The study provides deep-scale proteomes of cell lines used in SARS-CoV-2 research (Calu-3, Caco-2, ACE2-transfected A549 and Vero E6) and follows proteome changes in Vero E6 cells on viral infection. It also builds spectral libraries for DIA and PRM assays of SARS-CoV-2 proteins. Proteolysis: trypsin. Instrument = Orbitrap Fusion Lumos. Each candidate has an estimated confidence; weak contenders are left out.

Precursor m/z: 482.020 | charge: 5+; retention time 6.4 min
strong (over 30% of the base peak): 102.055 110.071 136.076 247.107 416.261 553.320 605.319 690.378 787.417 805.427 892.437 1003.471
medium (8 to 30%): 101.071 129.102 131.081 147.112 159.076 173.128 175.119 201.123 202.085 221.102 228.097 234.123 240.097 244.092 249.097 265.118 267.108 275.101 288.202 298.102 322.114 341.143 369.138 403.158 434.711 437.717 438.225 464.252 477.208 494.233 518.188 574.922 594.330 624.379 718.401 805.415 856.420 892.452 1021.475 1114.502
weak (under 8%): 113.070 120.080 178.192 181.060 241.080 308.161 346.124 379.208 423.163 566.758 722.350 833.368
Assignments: [(175.119, "y1"), (288.202, "y2"), (416.261, "y3"), (553.320, "y4"), (690.378, "y5"), (892.437, "y7"), (1021.475, "y8"), (437.717, "y7-H2O(2+)"), (1003.471, "y8-H2O"), (566.758, "y9-H2O(2+)"), (275.101, "b2-H2O"), (403.158, "b3-H2O"), (518.188, "b4-H2O"), (102.055, "a1"), (265.118, "a2"), (244.092, "int. QD"), (346.124, "int. EES"), (379.208, "int. LQH"), (494.233, "int. DLQH"), (101.071, "Q immonium"), (110.071, "H immonium"), (136.076, "Y immonium")]
Ranked matches:
- EYQDLQHLDNEESDHHQLR (probable, 90%)
Modified residues: none; Theoretical neutral mass: 2405.0632 Da; Bond coverage: 7 of 18; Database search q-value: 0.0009